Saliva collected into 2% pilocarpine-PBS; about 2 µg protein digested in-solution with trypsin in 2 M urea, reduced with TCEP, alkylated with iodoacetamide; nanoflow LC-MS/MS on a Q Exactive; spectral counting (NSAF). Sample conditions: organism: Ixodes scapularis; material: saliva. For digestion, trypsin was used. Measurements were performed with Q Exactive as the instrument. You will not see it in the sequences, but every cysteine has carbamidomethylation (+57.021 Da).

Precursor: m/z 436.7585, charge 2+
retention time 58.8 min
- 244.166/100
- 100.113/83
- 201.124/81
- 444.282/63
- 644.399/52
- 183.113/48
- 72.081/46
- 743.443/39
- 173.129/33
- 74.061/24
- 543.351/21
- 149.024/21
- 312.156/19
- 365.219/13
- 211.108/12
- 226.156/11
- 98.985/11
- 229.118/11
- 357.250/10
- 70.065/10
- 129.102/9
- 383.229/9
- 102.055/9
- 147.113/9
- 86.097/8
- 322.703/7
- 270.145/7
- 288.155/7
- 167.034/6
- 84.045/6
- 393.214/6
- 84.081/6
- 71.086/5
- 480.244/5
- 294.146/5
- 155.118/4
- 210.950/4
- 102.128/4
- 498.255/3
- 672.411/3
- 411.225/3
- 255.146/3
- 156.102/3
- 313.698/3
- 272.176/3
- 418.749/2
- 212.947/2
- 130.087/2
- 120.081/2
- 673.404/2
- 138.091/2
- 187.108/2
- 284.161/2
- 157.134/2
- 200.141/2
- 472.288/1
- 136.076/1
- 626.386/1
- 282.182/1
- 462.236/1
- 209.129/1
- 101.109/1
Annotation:
ion	m/z
y1 +K	147.113
y2 +P	244.166
y3 +L	357.250
y4 +S	444.282
y5 +V	543.351
y5^2	272.176
y6 +T	644.399
y6^2	322.703
b2 +EV	229.118
y1-H2O	129.102
y1-NH3	130.087
y2-H2O	226.156
y6-H2O	626.386
y6-H2O^2	313.698
b2-H2O	211.108
b3-H2O	312.156
b4-H2O	411.225
b5-H2O	498.255
a1	102.055
a2	201.124
internal VS	187.108
internal TVS-H2O	270.145
internal TVS	288.155
immonium P	70.065
immonium V	72.081
immonium T	74.061
immonium E-H2O	84.045
immonium K-NH3	84.081
immonium L/I	86.097
immonium K	101.109
Best hit: EVTVSLPK
Estimated confidence: 99%
Mods: none
Formula: C39H69N9O13
Monoisotopic mass: 871.5015 Da
Error: +1.1 ppm
Share of listed intensity explained: 63%
Bonds covered: 6 of 7
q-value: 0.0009
Source protein: Putative serpin (A0A4D5RN74)
Species: Ixodes scapularis
Stretches of unproven order: E1-V2